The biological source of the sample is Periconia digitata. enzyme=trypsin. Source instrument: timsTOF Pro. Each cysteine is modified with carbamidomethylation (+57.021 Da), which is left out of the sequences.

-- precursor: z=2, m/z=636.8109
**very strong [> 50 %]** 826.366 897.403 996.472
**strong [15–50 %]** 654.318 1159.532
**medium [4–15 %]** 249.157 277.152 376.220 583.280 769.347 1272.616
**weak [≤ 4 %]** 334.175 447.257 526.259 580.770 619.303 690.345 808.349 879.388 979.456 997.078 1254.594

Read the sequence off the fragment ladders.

At charge 2+, a precursor m/z of 636.8109 gives a neutral mass of 1271.607 Da.

y series, C-terminal end first, starting from the mass of water plus a proton (19.018):
y? 526.259: +507.241 = a gap, not read here
y? 583.280: +57.021 = G
y? 654.318: +71.038 = A
y? 769.347: +115.029 = D
y? 826.366: +57.019 = G
y? 897.403: +71.037 = A
y? 996.472: +99.069 = V
y? 1159.532: +163.060 = Y
Difference between MH+ and the last y ion: 113.08 = L/I

b series, read from the N-terminus, starting from a proton (1.007):
b2 277.152: +276.145 = a mass that would fit L/I + Y
b3 376.220: +99.068 = V
b4 447.257: +71.037 = A
b6 619.303: +172.046 = a mass that would fit D + G
b7 690.345: +71.042 = A

From these steps alone: LYVAGDAG(507.241 Da). I and L are not distinguished.

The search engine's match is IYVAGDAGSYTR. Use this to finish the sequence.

507.241: SYTR, 507.244 by calculation
Its calculated mass is 1271.615 Da, and the precursor gives 1271.607.

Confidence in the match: confident
Identified fragments: 249.157 a2, 277.152 b2, 334.175 internal YVA, 376.220 b3, 447.257 b4, 526.259 y4, 583.280 y5, 619.303 b6, 654.318 y6, 690.345 b7, 769.347 y7, 808.349 y8-H2O, 826.366 y8, 879.388 y9-H2O, 897.403 y9, 979.456 b10-H2O, 996.472 y10, 1159.532 y11, 1272.616 p